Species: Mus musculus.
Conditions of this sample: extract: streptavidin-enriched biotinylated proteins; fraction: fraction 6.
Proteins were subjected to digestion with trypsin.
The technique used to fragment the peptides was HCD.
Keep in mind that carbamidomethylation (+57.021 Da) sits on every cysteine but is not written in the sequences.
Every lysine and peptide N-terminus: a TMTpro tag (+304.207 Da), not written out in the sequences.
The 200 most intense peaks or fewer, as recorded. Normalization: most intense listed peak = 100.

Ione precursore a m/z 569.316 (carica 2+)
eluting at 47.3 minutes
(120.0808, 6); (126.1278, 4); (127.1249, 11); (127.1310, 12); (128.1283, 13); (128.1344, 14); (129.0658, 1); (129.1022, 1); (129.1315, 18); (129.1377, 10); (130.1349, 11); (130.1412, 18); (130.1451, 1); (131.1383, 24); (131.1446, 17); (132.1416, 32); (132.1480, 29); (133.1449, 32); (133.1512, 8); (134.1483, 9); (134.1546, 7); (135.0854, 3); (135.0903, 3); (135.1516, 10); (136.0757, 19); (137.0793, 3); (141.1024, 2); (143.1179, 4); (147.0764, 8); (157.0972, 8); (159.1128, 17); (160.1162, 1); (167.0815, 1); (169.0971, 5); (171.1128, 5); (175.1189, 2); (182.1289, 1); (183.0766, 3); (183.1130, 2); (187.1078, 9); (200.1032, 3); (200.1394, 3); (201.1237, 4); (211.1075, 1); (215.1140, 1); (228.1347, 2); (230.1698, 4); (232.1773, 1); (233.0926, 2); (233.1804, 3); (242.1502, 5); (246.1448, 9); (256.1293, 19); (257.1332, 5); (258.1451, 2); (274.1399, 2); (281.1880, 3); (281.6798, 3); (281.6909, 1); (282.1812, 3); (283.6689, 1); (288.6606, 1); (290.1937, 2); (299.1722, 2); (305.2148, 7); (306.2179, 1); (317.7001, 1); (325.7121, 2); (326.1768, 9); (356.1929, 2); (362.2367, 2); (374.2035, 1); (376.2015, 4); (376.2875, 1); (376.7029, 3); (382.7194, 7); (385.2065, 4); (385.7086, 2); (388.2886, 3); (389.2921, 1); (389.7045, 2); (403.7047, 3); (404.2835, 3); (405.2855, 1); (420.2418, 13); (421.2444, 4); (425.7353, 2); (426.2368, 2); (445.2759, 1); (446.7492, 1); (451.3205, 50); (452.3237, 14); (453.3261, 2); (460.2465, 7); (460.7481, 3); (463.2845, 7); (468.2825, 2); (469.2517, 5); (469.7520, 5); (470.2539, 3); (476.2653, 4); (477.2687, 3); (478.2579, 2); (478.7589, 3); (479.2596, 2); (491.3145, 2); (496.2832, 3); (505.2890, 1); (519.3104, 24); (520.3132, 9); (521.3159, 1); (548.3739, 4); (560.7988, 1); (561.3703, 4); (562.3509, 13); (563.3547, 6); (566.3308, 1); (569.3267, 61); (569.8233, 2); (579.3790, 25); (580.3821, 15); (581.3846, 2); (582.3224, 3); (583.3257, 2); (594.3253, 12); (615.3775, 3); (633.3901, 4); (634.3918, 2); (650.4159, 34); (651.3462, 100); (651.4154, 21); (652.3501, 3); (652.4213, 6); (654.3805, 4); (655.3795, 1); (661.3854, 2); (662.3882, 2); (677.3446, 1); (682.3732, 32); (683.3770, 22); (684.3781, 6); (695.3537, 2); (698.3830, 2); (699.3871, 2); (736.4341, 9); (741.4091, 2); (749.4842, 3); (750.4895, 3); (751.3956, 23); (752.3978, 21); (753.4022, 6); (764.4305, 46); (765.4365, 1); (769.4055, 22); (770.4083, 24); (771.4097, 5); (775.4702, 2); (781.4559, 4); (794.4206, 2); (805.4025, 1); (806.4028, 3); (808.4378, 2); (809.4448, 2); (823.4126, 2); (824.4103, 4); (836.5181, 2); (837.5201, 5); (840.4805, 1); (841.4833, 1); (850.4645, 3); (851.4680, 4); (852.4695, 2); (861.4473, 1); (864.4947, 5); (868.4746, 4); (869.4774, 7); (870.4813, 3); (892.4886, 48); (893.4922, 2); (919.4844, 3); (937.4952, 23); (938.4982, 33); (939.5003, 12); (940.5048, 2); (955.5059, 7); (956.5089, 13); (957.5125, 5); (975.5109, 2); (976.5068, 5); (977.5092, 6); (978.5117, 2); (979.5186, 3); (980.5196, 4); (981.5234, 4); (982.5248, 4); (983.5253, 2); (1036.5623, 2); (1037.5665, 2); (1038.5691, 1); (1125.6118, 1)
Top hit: GTMGLQVGA, probability 0.99
Calculated mass: 1136.6184 Da
Explained intensity: 36%
Bond coverage: 7 of 8
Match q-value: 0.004
From protein: AP-3 complex subunit mu-2 (Ap3m2, Q8R2R9)
Position in protein: 356-364
Specificity: one end was not made by the enzyme
Matched peaks:
* 126.1278 = reporter
* 127.1249 = reporter
* 127.1310 = reporter
* 128.1283 = reporter
* 128.1344 = reporter
* 129.0658 = y2-H2O
* 129.1315 = reporter
* 129.1377 = reporter
* 130.1349 = reporter
* 130.1412 = reporter
* 130.1451 = reporter
* 131.1383 = reporter
* 131.1446 = reporter
* 132.1416 = reporter
* 132.1480 = reporter
* 133.1449 = reporter
* 133.1512 = reporter
* 134.1483 = reporter
* 134.1546 = reporter
* 135.1516 = reporter
* 147.0764 = y2
* 228.1347 = y3-H2O
* 246.1448 = y3
* 299.1722 = GLQ internal
* 305.2148 = cleaved tag
* 306.2179 = cleaved tag 13C
* 356.1929 = y4-H2O
* 362.2367 = b1
* 374.2035 = y4
* 445.2759 = b2-H2O
* 463.2845 = b2
* 560.7988 = parent-NH3^2
* 566.3308 = a3
* 594.3253 = b3
* 651.3462 = b4
* 652.3501 = b4 13C
* 736.4341 = a5
* 764.4305 = b5
* 765.4365 = b5 13C
* 864.4947 = a6
* 892.4886 = b6
* 893.4922 = b6 13C